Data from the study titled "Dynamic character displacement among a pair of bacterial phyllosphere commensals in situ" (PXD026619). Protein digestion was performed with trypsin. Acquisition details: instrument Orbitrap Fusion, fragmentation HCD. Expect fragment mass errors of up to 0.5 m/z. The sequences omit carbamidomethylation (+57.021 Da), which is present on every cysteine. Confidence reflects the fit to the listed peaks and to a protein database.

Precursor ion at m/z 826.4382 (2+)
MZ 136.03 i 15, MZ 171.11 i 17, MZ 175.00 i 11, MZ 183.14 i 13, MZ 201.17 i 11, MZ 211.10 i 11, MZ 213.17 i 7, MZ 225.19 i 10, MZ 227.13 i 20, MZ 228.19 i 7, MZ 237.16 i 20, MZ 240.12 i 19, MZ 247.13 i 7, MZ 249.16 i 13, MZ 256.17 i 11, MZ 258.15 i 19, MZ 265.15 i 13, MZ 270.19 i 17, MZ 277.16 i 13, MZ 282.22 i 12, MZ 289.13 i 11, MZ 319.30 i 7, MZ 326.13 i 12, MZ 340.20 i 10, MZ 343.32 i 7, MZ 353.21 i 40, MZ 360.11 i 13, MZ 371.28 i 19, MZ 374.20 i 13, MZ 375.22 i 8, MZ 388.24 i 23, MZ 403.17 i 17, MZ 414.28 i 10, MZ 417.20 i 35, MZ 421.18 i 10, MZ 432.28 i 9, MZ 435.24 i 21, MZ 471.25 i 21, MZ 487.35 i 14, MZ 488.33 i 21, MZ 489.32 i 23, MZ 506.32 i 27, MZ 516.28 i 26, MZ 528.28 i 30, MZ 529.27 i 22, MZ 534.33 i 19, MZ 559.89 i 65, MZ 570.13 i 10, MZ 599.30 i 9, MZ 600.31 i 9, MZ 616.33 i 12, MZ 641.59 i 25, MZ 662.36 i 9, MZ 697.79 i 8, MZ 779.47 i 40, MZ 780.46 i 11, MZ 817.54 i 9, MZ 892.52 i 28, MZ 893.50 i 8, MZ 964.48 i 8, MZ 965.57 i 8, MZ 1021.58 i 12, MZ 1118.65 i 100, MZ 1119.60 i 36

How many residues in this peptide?
The peptide has 14 residues.

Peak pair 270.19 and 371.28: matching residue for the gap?
The residue matching the gap of 101.09 is threonine (T), residue mass 101.05.

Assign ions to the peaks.
136.03 immonium Y, 171.11 b2, 270.19 b3, 343.32 a4, 353.21 b4-H2O, 371.28 b4, 374.20 y3, 487.35 y4, 506.32 a5, 516.28 b5-H2O, 534.33 b5, 559.89 y9++, 616.33 y5, 641.59 y10++, 779.47 y6, 780.46 y6 13C, 817.54 precursor-H2O++, 892.52 y7, 893.50 y7 13C, 1021.58 y8, 1118.65 y9, 1119.60 y9 13C

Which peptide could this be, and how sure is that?
LGVTYPEIYEIQAR
Estimated probability: 99%